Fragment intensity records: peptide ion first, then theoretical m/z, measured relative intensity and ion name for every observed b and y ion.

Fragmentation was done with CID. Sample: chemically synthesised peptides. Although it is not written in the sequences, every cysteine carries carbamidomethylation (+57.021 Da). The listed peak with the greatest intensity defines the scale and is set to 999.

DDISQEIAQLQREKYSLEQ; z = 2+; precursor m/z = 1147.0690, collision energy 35
344.145[11] b3, 389.203[14] y3, 431.177[28] b4, 476.235[42] y4, 559.236[32] b5, 639.298[131] y5,
647.344[8] y10++, 688.278[230] b6, 699.355[12] b12++, 711.373[13] y11++, 763.876[14] b13++, 767.393[173] y6,
801.362[142] b7, 803.433[63] y13++, 827.923[40] b14++, 867.955[46] y14++, 872.400[186] b8, 896.436[166] y7,
909.455[779] b15++, 931.984[66] y15++, 952.971[224] b16++, 975.500[199] y16++, 1000.458[263] b9, 1009.513[224] b17++,
1032.042[999] y17++, 1052.537[294] y8, 1089.556[577] y18++, 1113.542[240] b10, 1180.596[221] y9, 1241.601[67] b11,
1293.680[315] y10, 1397.702[263] b12, 1421.738[205] y11, 1492.775[382] y12, 1526.745[330] b13, 1605.859[118] y13,
1654.839[390] b14, 1734.902[48] y14, 1817.903[90] b15, 1862.961[8] y15, 1904.935[10] b16, 1949.993[9] y16

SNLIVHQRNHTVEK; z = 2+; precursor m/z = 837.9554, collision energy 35
276.155[9] y2, 315.166[171] b3, 375.224[65] y3, 428.250[79] b4, 442.241[7] y7++, 474.772[4] b8++,
476.271[111] y4, 527.319[68] b5, 574.800[50] y9++, 600.323[97] b10++, 613.330[74] y5, 624.334[110] y10++,
650.847[117] b11++, 664.378[136] b6, 680.876[78] y11++, 700.381[250] b12++, 727.373[55] y6, 737.418[90] y12++,
764.903[999] b13++, 792.436[169] b7, 794.439[24] y13++, 883.474[136] y7, 948.537[91] b8, 1011.533[174] y8,
1062.580[114] b9, 1148.592[286] y9, 1199.639[208] b10, 1247.660[183] y10, 1300.687[12] b11, 1360.744[31] y11,
1399.755[30] b12, 1473.828[6] y12, 1528.798[6] b13

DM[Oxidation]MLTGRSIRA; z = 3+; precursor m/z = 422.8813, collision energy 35
180.124[1] y3++, 246.156[71] y2, 263.070[169] b2, 301.690[7] y5++, 330.201[75] y6++, 359.240[27] y3,
380.725[363] y7++, 394.110[75] b3, 411.186[322] b7++, 437.267[574] y8++, 446.272[18] y4, 454.702[53] b8++,
502.787[999] y9++, 507.194[23] b4, 511.244[74] b9++, 576.305[90] y10++, 589.294[26] b10++, 602.373[4] y5,
608.242[11] b5, 659.395[4] y6, 665.263[1] b6, 760.442[1] y7, 908.396[1] b8

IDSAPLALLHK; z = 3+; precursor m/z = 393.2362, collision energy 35
142.589[1] y2++, 147.113[9] y1, 199.132[2] y3++, 229.118[153] b2, 255.674[24] y4++, 284.172[10] y2,
291.192[13] y5++, 316.150[6] b3, 347.734[3] y6++, 387.187[63] b4, 396.261[68] y7++, 397.256[14] y3,
431.779[33] y8++, 475.295[999] y9++, 484.240[15] b5, 510.340[27] y4, 516.298[8] b10++, 532.809[532] y10++,
581.377[42] y5, 597.324[12] b6, 668.361[9] b7, 694.461[8] y6, 781.445[3] b8, 791.514[32] y7,
862.551[1] y8, 894.529[1] b9

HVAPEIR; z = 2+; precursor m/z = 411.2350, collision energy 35
175.119[20] y1, 237.135[440] b2, 257.653[9] y4++, 267.637[1] b5++, 288.203[107] y2, 293.171[1] y5++,
308.172[53] b3, 324.179[2] b6++, 342.706[2] y6++, 405.224[33] b4, 417.246[3] y3, 514.298[170] y4,
534.267[71] b5, 585.336[999] y5, 647.351[23] b6, 684.404[191] y6

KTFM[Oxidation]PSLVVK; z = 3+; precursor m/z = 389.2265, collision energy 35
147.113[271] y1, 173.128[55] y3++, 189.113[9] b3++, 229.670[53] y4++, 246.181[92] y2, 262.630[999] b4++,
273.186[12] y5++, 311.157[66] b5++, 321.713[602] y6++, 345.250[589] y3, 354.673[964] b6++, 395.231[39] y7++,
411.215[111] b7++, 458.334[859] y4, 460.749[638] b8++, 468.765[130] y8++, 510.283[464] b9++, 519.289[127] y9++,
524.254[297] b4, 545.366[140] y5, 621.307[12] b5, 642.419[867] y6, 708.339[29] b6, 789.454[6] y7,
821.423[16] b7, 920.491[16] b8

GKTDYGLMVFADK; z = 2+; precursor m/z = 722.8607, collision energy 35
262.140[83] y2, 287.171[48] b3, 311.645[3] b6++, 333.177[97] y3, 368.187[3] b7++, 402.198[210] b4,
412.223[3] y7++, 480.245[442] y4, 483.242[5] b9++, 522.265[18] y9++, 565.262[194] b5, 579.314[226] y5,
592.294[13] b11++, 622.283[55] b6, 630.302[18] y11++, 649.808[19] b12++, 694.350[123] y12++, 710.354[299] y6,
735.367[105] b7, 823.438[160] y7, 866.408[141] b8, 880.460[880] y8, 965.476[333] b9, 1043.523[740] y9,
1112.544[142] b10, 1158.550[479] y10, 1183.582[150] b11, 1259.598[999] y11, 1298.609[225] b12

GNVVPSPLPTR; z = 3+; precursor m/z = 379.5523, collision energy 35
172.072[94] b2, 175.119[40] y1, 187.113[50] y3++, 271.140[145] b3, 276.167[23] y2, 292.182[196] y5++,
370.208[999] b4, 373.219[556] y3, 384.224[76] y7++, 433.758[309] y8++, 467.261[43] b5, 483.293[135] y9++,
486.303[48] y4, 540.314[3] y10++, 554.293[56] b6, 583.356[43] y5, 651.346[41] b7, 670.388[11] y6,
764.430[14] b8, 767.441[6] y7

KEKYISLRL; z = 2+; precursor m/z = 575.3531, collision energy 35
258.145[103] b2, 275.155[14] b4++, 288.203[40] y2, 301.205[1] y5++, 375.213[87] b6++, 382.737[15] y6++,
386.240[150] b3, 401.287[60] y3, 431.755[8] b7++, 446.784[315] y7++, 488.319[510] y4, 509.806[392] b8++,
511.306[257] y8++, 549.303[113] b4, 601.403[624] y5, 662.387[97] b5, 749.419[24] b6, 764.466[999] y6,
862.503[33] b7, 892.561[736] y7, 1018.604[5] b8, 1021.604[530] y8

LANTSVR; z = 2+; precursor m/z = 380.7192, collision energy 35
175.119[73] y1, 185.128[380] b2, 274.187[27] y2, 288.659[69] y5++, 299.171[50] b3, 324.177[43] y6++,
361.219[156] y3, 400.219[47] b4, 462.267[135] y4, 487.251[27] b5, 576.310[999] y5, 586.320[18] b6,
647.347[130] y6

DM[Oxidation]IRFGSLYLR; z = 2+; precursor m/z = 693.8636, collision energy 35
263.070[28] b2, 288.203[15] y2, 376.154[8] b3, 412.192[1] b7++, 428.240[4] y7++, 451.266[38] y3,
506.290[25] y8++, 532.255[29] b4, 550.266[14] b9++, 562.832[88] y9++, 564.350[24] y4, 606.808[6] b10++,
636.350[999] y10++, 651.382[37] y5, 679.323[36] b5, 708.404[102] y6, 736.345[6] b6, 823.377[15] b7,
855.472[201] y7, 936.461[68] b8, 1011.573[1] y8, 1099.524[94] b9, 1212.608[127] b10